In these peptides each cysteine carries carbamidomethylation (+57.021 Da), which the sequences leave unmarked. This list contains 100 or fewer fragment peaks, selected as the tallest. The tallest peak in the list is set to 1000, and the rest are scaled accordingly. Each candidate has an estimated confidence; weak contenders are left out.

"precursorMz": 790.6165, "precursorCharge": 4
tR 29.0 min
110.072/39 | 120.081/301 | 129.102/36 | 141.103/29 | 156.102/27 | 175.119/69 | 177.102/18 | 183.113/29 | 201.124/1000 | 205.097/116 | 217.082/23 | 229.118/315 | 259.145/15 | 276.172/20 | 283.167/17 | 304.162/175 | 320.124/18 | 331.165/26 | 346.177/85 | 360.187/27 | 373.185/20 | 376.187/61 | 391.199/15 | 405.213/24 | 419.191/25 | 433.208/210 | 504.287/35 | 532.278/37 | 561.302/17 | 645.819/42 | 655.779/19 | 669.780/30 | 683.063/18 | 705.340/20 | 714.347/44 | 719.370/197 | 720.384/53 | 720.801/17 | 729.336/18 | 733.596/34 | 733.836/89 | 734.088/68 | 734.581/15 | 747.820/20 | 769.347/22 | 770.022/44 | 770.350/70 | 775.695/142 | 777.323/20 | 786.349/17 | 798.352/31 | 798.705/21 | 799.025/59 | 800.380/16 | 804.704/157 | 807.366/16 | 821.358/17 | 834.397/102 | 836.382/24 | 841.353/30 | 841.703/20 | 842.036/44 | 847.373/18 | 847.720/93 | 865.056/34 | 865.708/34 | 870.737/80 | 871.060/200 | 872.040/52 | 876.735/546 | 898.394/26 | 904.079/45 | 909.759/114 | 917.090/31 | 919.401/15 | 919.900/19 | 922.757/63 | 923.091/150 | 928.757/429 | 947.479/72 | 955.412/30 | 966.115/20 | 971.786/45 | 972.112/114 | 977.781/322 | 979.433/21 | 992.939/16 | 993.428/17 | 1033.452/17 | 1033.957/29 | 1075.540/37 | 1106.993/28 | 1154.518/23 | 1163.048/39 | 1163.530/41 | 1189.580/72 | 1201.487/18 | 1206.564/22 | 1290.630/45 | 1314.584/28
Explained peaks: 175.119: y_1 +R, 304.162: y_2 +E, 561.302: y_4 +KE, 719.370: y_6 +GT, 360.187: y_6(2+), 834.397: y_7 +D, 947.479: y_8 +L, 1075.540: y_9 +Q, 1189.580: y_10 +N, 1290.630: y_11 +T, 645.819: y_11(2+), 714.347: y_12(2+) +H, 1163.048: y_20(2+), 775.695: y_20(3+), 1206.564: y_21(2+) +S, 804.704: y_21(3+), 847.720: y_22(3+) +E, 1314.584: y_23(2+) +S, 876.735: y_23(3+), 928.757: y_25(3+) +GV, 977.781: y_26(3+) +F, 229.118: b_2 +DI, 376.187: b_3 +F, 433.208: b_4 +G, 532.278: b_5 +V, 1106.993: b_20(2+), 1163.530: b_21(2+) +L, 909.759: b_25(3+), 705.340: y_12-18(2+), 1033.957: b_19-18(2+), 1154.518: b_21-18(2+), 201.124: a_2, 405.213: a_4, 177.102: int. FG-28, 205.097: int. FG, 217.082: int. SE, 373.185: int. RDT, 391.199: int. FGVS, 110.072: Imm-H, 120.081: Imm-F
Candidates, best first:
1) DIFGVSESPPRDTCGNHTNQLDGTKEER (confident, 99%)
Modified residues: only the fixed ones; Monoisotopic mass: 3158.4323 Da; Error: +1.4 ppm; Share of listed intensity explained: 69%; Cleavages seen: 18 of 27; Observed mass: 3158.437 Da; Residues whose order the peaks leave open: D1-I2, P9-N16, G23-T24

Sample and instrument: Spectra were acquired by HCD fragmentation. Source: synthetic peptides.